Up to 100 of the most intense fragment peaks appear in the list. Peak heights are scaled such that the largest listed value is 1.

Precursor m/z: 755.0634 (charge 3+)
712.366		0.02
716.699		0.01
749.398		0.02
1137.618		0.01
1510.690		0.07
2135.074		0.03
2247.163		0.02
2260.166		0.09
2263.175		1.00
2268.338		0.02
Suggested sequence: KPVAELTEEEK(hib)YDQELKK (very low, 20%); else KPVAELTEEEKYDQELK(hib)K (very low, 15%)
Observed mass: 2262.168 Da
Assigned peaks for the leading candidate: 712.37 y17³⁺, 749.40 p-NH3³⁺, 1137.62 y8, 2135.07 y17, 2263.18 p

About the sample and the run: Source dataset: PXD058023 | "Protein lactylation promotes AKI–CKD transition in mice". Source species: Mus musculus. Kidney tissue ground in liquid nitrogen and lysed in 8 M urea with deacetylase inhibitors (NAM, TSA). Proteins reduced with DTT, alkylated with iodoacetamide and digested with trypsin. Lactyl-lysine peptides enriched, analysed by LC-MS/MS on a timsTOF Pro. Conditions of this sample: material: kidney. Digestion was done with trypsin. Recorded on timsTOF Pro. Peaks come from MaxQuant's processed lists, in which most multiply charged fragments are given as 1+.